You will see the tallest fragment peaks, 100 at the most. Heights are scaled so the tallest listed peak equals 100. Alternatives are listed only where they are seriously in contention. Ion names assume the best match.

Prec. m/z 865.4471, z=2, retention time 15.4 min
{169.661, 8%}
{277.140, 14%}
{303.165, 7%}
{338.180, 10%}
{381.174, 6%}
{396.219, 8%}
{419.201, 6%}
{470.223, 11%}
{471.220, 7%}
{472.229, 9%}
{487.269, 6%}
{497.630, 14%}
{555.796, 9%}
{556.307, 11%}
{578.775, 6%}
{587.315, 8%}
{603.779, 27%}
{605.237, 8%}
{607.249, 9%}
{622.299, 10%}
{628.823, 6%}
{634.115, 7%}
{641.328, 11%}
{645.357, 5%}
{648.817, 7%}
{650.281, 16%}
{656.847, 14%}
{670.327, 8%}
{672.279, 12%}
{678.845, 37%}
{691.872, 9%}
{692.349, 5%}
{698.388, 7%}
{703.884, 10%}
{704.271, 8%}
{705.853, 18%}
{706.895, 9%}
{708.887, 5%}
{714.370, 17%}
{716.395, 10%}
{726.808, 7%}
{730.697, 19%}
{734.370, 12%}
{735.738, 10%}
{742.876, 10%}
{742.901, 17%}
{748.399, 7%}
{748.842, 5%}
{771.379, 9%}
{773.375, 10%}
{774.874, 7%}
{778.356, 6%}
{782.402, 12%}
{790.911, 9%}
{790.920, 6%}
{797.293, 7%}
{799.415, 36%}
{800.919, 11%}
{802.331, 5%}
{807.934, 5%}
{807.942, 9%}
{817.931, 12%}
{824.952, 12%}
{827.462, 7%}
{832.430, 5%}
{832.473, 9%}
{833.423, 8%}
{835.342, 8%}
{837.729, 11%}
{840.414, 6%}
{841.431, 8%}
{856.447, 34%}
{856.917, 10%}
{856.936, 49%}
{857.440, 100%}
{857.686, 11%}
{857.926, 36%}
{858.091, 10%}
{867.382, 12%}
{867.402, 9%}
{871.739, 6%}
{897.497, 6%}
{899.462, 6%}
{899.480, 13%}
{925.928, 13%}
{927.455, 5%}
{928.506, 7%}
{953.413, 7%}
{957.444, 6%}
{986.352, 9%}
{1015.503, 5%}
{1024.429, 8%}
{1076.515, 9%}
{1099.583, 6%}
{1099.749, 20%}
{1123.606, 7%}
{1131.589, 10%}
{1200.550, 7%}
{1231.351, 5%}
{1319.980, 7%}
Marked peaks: y3 at 303.165; b12(2+) at 622.299; y7 at 645.357; b6 at 670.327; b13(2+) at 678.845; y8-H2O at 698.388; b14-NH3(2+) at 705.853; b14(2+) at 714.370; y8 at 716.395; b15-NH3(2+) at 734.370; b15(2+) at 742.876; b7 at 771.379; b16-NH3(2+) at 790.911; b16(2+) at 799.415; y16(2+) at 807.934; prec-H2O(2+) at 856.447; prec-NH3(2+) at 856.936; prec-NH3(2+) iso1 at 857.440; b8 at 899.462; y12 at 1131.589
Shortlist:
* DAQRQATKDAGTIAGLN | 0.99
Modifications: none | Elemental formula: C70H120N24O27 | Monoisotopic mass: 1728.8755 Da | Precursor error: +2.4 ppm | Intensity explained: 35% | Bonds covered: 12 of 16 | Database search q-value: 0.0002 | Protein match: Endoplasmic reticulum chaperone BiP (Hspa5, P20029) | Residues: 179-195 | Organism: Mus musculus | Order not shown by the fragments: A2-Q5, G11-T12

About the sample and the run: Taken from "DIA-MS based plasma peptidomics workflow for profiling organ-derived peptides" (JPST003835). The sample was prepared from Mus musculus. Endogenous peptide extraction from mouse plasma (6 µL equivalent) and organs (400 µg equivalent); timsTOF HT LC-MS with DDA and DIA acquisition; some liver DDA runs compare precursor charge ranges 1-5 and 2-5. The experiment did not involve protease digestion of the sample. Instrument for these spectra: timsTOF HT.